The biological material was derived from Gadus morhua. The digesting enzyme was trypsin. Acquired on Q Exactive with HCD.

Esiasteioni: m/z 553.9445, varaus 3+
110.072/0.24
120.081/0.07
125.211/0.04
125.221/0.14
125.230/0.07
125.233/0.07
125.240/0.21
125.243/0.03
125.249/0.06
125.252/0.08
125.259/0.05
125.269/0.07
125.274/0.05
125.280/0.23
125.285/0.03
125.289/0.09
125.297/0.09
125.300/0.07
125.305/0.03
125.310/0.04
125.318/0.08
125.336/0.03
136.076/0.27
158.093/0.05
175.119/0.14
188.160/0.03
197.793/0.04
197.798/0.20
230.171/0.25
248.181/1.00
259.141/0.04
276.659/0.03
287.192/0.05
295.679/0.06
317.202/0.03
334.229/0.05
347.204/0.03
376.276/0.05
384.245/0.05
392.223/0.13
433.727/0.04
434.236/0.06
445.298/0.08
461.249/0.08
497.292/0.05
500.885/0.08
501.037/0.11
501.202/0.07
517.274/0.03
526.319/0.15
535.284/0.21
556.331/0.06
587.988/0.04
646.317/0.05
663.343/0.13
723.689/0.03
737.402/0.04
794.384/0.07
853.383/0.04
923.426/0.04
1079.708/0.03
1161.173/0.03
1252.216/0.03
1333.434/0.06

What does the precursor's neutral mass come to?
Evaluating 3 × (m/z − 1.00728) gives 1658.812 Da.

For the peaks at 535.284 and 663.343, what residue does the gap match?
They sit 128.059 apart, and that matches glutamine (Q) (residue mass 128.059).

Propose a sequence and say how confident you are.
SK[TMT6plex]YEEMQTSATR (0.99)

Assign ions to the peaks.
136.076 Imm-Y, 158.093 y1-17, 175.119 y1, 230.171 cleaved tag, 259.141 y2-17, 295.679 b3-18^2, 347.204 y3, 433.727 b5^2, 434.236 y4, 445.298 b2, 517.274 y5-18, 535.284 y5, 646.317 y6-17, 663.343 y6, 737.402 b4, 794.384 y7, 923.426 y8

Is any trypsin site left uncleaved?
Cleavage did not occur after K2; the total is 1.